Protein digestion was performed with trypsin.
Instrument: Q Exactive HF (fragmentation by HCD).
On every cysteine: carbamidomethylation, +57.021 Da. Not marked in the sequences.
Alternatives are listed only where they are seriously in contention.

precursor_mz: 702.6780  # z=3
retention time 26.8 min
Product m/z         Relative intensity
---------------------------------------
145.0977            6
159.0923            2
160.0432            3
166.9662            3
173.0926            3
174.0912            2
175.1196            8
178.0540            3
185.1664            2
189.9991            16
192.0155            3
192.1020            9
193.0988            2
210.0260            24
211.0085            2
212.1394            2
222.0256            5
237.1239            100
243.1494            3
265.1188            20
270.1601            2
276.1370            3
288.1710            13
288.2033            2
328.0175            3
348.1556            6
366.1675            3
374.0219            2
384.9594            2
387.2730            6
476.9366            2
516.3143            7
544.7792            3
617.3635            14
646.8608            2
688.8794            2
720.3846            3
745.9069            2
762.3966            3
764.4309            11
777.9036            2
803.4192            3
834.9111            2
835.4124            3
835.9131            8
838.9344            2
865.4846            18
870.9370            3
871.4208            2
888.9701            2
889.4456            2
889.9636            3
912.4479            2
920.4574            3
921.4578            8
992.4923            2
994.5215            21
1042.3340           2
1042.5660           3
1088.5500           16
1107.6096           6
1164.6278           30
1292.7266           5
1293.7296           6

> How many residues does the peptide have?
The peptide has 18 residues.

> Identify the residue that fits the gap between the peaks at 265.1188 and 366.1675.
The gap comes to 101.0487. The residue that fits is threonine (T), residue mass 101.0477.

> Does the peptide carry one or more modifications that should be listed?
Yes (deamidation on N5 and oxidation on M7).

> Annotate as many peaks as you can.
175.1196: y1 +R | 288.2033: y2 +L | 387.2730: y3 +V | 516.3143: y4 +E | 617.3635: y5 +T | 764.4309: y6 +F | 865.4846: y7 +T | 994.5215: y8 +E | 1107.6096: y9 +I | 1164.6278: y10 +G | 1292.7266: y11 +K | 646.8608: y11++ | 720.3846: y12++ +M(ox) | 777.9036: y13++ +D | 835.4124: y14++ +N(deam) | 870.9370: y15++ +A | 921.4578: y16++ +T | 265.1188: b2 +TY | 366.1675: b3 +T | 838.9344: y15-CH4SO++ | 912.4479: y16-H2O++ | 348.1556: b3-H2O | 237.1239: a2 | 145.0977: int TA-CO | 173.0926: int TA | 276.1370: int M(ox)K | 1293.7296: y11 isotope

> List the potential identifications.
TYTAN(deam)DM(ox)KGIETFTEVLR
Reliability: 0.95
Other candidates: nothing close

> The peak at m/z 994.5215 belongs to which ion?
The m/z 994.5215 peak is y8, meaning the last 8 residues (ETFTEVLR), charge 1+.

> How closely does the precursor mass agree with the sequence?
Computed m/z 702.6735, giving +6.4 ppm error.

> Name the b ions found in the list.
b2 and b3.

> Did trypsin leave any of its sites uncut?
1, after K8.